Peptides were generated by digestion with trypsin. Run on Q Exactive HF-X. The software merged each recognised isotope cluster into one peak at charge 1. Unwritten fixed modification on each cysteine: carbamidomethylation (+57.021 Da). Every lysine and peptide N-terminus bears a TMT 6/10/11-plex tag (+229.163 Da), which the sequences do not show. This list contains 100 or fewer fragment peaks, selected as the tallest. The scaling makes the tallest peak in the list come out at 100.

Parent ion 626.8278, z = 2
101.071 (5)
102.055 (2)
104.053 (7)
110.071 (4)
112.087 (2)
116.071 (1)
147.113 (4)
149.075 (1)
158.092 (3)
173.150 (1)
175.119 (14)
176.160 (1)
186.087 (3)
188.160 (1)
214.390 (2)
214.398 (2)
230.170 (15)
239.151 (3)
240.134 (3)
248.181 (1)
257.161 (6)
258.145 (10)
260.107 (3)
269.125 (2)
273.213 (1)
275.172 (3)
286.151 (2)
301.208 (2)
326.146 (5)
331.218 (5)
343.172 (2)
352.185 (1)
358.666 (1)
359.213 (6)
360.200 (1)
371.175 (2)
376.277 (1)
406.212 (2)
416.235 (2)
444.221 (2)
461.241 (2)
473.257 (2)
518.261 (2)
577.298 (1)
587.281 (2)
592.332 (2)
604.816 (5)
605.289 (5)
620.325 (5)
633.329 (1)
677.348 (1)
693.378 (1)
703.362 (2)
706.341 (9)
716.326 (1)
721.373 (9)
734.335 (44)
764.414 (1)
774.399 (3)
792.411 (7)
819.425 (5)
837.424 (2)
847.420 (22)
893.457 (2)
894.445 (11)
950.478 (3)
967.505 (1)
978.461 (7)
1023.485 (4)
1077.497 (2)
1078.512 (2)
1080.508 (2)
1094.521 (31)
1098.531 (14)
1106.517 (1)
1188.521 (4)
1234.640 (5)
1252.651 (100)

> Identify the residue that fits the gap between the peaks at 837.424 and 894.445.
It works out to 57.021, which fits glycine (G) (residue mass 57.021).

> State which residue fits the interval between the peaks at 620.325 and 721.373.
The gap amounts to 101.048; the matching residue is threonine (T) at residue mass 101.048.

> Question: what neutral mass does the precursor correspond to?
1251.641 Da, the result of (m/z minus 1.00728) times 2.

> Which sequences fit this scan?
EGGFTATGQR
Match confidence: near certain, 99%

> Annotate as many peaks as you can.
175.119: y_1
360.200: y_3
633.329: y_6
837.424: y_8
894.445: y_9
359.213: b_1
416.235: b_2
473.257: b_3
620.325: b_4
721.373: b_5
792.411: b_6
893.457: b_7
950.478: b_8
158.092: y_1-NH3
286.151: y_2-NH3
343.172: y_3-NH3
444.221: y_4-NH3
703.362: b_5-H2O
774.399: b_6-H2O
331.218: a_1
592.332: a_4
693.378: a_5
764.414: a_6
1252.651: precursor
101.071: Q immonium
102.055: E immonium
112.087: R-NH3 immonium
230.170: tag ion

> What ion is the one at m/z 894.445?
The ion y_9 gives the peak at m/z 894.445; it corresponds to the last 9 residues (GGFTATGQR), charge 1+.